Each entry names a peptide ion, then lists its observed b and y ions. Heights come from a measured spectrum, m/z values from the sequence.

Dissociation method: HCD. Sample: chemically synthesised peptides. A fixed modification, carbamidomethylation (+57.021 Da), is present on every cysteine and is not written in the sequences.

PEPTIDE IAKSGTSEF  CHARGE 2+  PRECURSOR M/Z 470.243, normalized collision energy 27
	166.086=1.00 [y1]
	185.128=0.27 [b2]
	295.129=0.04 [y2]
	313.223=0.03 [b3]
	323.182=0.02 [b7^2]
	382.161=0.02 [y3]
	387.703=0.11 [b8^2]
	400.255=0.03 [b4]
	457.277=0.02 [b5]
	483.209=0.01 [y4]
	558.325=0.09 [b6]
	627.262=0.05 [y6]
	645.357=0.17 [b7]
	755.357=0.76 [y7]
	774.399=0.55 [b8]
	826.394=0.98 [y8]

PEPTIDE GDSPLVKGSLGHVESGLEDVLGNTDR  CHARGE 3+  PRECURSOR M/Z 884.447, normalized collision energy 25
	173.056=0.03 [b2]
	175.119=0.19 [y1]
	260.088=0.05 [b3]
	357.140=0.06 [b4]
	391.194=0.07 [y3]
	470.225=0.15 [b5]
	505.237=0.10 [y4]
	562.258=0.68 [y5]
	569.293=0.33 [b6]
	574.807=1.00 [b12^2]
	624.341=0.74 [b13^2]
	638.312=0.16 [y12^2]
	675.342=0.52 [y6]
	688.862=0.72 [b14^2]
	697.388=0.06 [b7]
	732.378=0.38 [b15^2]
	754.409=0.05 [b8]
	760.889=0.29 [b16^2]
	774.410=0.30 [y7]
	817.431=0.43 [b17^2]
	820.897=0.11 [y15^2]
	849.408=0.10 [y16^2]
	881.952=0.37 [b18^2]
	889.437=0.42 [y8]
	905.950=0.06 [y17^2]
	939.466=0.35 [b19^2]
	949.466=0.09 [y18^2]
	954.525=0.06 [b10]
	977.977=0.41 [y19^2]
	989.000=0.32 [b20^2]
	1011.547=0.09 [b11]
	1018.480=0.47 [y9]
	1042.024=0.42 [y20^2]
	1045.542=0.25 [b21^2]
	1074.053=0.05 [b22^2]
	1091.559=0.19 [y21^2]
	1131.564=0.19 [y10]
	1148.101=0.06 [y22^2]
	1148.606=0.15 [b12]
	1188.585=0.27 [y11]
	1196.627=0.10 [y23^2]
	1239.111=0.08 [b25^2]
	1247.674=0.04 [b13]
	1275.618=0.42 [y12]
	1404.660=0.51 [y13]
	1503.729=0.14 [y14]

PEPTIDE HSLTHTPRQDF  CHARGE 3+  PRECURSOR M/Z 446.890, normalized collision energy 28
	166.086=0.08 [y1]
	225.098=0.09 [b2]
	281.113=0.02 [y2]
	288.648=0.34 [b5^2]
	331.666=0.08 [y5^2]
	338.182=0.07 [b3]
	339.172=0.16 [b6^2]
	382.190=0.04 [y6^2]
	439.230=0.17 [b4]
	450.720=0.05 [y7^2]
	465.749=0.01 [b8^2]
	501.244=0.05 [y8^2]
	529.778=0.01 [b9^2]
	557.786=0.02 [y9^2]
	565.273=0.04 [y4]
	576.289=0.13 [b5]
	587.292=0.06 [b10^2]
	601.302=0.12 [y10^2]
	662.326=1.00 [y5]
	677.337=0.02 [b6]
	763.373=0.28 [y6]
	900.432=0.03 [y7]
	1001.480=0.01 [y8]

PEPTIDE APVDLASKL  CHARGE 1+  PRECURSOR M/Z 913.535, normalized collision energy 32
	169.097=0.16 [b2]
	260.197=0.16 [y2]
	268.166=0.17 [b3]
	347.229=0.19 [y3]
	383.193=0.80 [b4]
	418.266=0.28 [y4]
	496.277=1.00 [b5]
	531.350=0.27 [y5]
	567.314=0.62 [b6]
	646.377=0.29 [y6]
	654.346=0.29 [b7]
	782.441=0.40 [b8]
	842.498=0.12 [y8]

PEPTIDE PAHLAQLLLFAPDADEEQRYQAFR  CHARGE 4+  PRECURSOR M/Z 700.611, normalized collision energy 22
	169.097=0.01 [b2]
	306.156=0.01 [b3]
	309.672=0.03 [b6^2]
	366.214=0.15 [b7^2]
	419.240=0.01 [b4]
	420.727=0.01 [y6^2]
	422.756=0.31 [b8^2]
	479.298=0.35 [b9^2]
	484.757=0.01 [y7^2]
	490.277=0.01 [b5]
	542.250=0.43 [y13^3]
	549.278=0.01 [y8^2]
	552.832=0.23 [b10^2]
	565.929=0.12 [y14^3]
	588.350=0.16 [b11^2]
	613.799=0.02 [y9^2]
	614.952=0.03 [y15^3]
	618.336=0.06 [b6]
	652.646=0.04 [y16^3]
	671.313=0.01 [y10^2]
	690.341=0.01 [y17^3]
	694.390=0.01 [b13^2]
	706.831=0.04 [y11^2]
	731.420=0.14 [b7]
	764.345=0.04 [y12^2]
	812.871=1.00 [y13^2]
	844.504=0.19 [b8]
	848.390=0.25 [y14^2]
	901.461=0.01 [y23^3]
	921.924=0.38 [y15^2]
	957.588=0.10 [b9]
	978.466=0.14 [y16^2]
	1035.008=0.02 [y17^2]
	1104.656=0.03 [b10]
	1175.693=0.03 [b11]

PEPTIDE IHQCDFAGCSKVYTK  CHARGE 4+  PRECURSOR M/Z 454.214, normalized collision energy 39
	147.113=0.84 [y1]
	248.160=0.32 [y2]
	251.150=1.00 [b2]
	327.637=0.04 [b5^2]
	379.209=0.52 [b3]
	411.224=0.29 [y3]
	443.229=0.25 [y7^2]
	471.739=0.41 [y8^2]
	507.258=0.26 [y9^2]
	510.292=0.21 [y4]
	539.240=0.12 [b4]
	580.792=0.05 [y10^2]
	638.387=0.08 [y5]
	654.266=0.36 [b5]
	725.419=0.33 [y6]
	885.450=0.06 [y7]
	942.471=0.12 [y8]

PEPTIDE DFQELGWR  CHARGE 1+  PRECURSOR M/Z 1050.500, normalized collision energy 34
	175.119=0.52 [y1]
	263.103=0.12 [b2]
	361.198=0.07 [y2]
	391.161=0.33 [b3]
	418.220=0.10 [y3]
	520.204=0.48 [b4]
	531.304=0.47 [y4]
	633.288=0.07 [b5]
	660.346=0.06 [y5]
	690.309=0.09 [b6]
	788.405=0.05 [y6]
	876.389=0.03 [b7]
	935.473=1.00 [y7]

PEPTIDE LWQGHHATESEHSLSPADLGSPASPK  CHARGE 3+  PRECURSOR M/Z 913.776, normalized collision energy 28
	147.113=0.03 [y1]
	244.166=0.48 [y2]
	300.171=0.15 [b2]
	331.198=0.13 [y3]
	428.229=0.05 [b3]
	485.251=0.05 [b4]
	499.287=0.29 [y5]
	520.275=0.04 [y11^2]
	586.320=0.04 [y6]
	622.310=0.13 [b5]
	643.341=0.13 [y7]
	707.318=0.42 [b12^2]
	732.378=0.16 [y15^2]
	750.834=0.50 [b13^2]
	756.425=0.23 [y8]
	759.369=0.11 [b6]
	807.376=0.36 [b14^2]
	830.406=0.07 [b7]
	840.415=0.07 [y17^2]
	850.892=0.67 [b15^2]
	871.452=0.12 [y9]
	904.937=0.13 [y18^2]
	934.937=0.05 [b17^2]
	942.489=0.08 [y10]
	955.461=0.09 [y19^2]
	992.451=0.16 [b18^2]
	1039.542=1.00 [y11]
	1059.509=0.15 [y21^2]
	1060.496=0.21 [b9]
	1121.020=0.12 [b21^2]
	1126.574=0.50 [y12]
	1128.038=0.06 [y22^2]
	1156.549=0.13 [y23^2]
	1220.578=0.05 [y24^2]
	1239.658=0.25 [y13]
	1248.581=0.06 [b24^2]
	1276.571=0.15 [b11]
	1326.690=0.28 [y14]

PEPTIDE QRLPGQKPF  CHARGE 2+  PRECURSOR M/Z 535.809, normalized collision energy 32
	166.086=0.02 [y1]
	263.139=1.00 [y2]
	285.167=0.05 [b2]
	337.187=0.01 [y6^2]
	340.696=0.01 [b6^2]
	391.234=0.06 [y3]
	398.251=0.08 [b3]
	404.743=0.01 [b7^2]
	453.269=0.15 [b8^2]
	495.304=0.01 [b4]
	519.293=0.01 [y4]
	552.325=0.05 [b5]
	673.367=0.03 [y6]
	680.384=0.29 [b6]
	786.451=0.01 [y7]
	808.479=0.91 [b7]

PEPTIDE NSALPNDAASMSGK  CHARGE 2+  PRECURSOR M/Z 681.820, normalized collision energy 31
	147.113=0.04 [y1]
	202.082=0.64 [b2]
	204.134=0.04 [y2]
	273.119=0.78 [b3]
	291.166=0.05 [y3]
	386.203=0.10 [b4]
	422.207=0.03 [y4]
	489.221=0.16 [y10^2]
	509.239=0.12 [y5]
	545.763=0.03 [y11^2]
	580.276=0.09 [y6]
	581.282=0.01 [y12^2]
	651.313=0.09 [y7]
	766.340=0.05 [y8]
	880.383=0.06 [y9]
	941.432=0.01 [b10]
	977.436=1.00 [y10]
	1090.520=0.10 [y11]
	1161.557=0.04 [y12]

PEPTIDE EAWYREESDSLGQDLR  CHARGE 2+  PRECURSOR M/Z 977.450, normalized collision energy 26
	175.119=0.07 [y1]
	288.203=1.00 [y2]
	588.310=0.02 [y5]
	706.331=0.03 [b5]
	788.426=0.47 [y7]
	835.373=0.02 [b6]
	877.411=0.03 [y14^2]
	912.929=0.17 [y15^2]
	964.416=0.08 [b7]
	990.485=0.07 [y9]
	1166.475=0.37 [b9]
	1248.570=0.02 [y11]
	1666.698=0.18 [b14]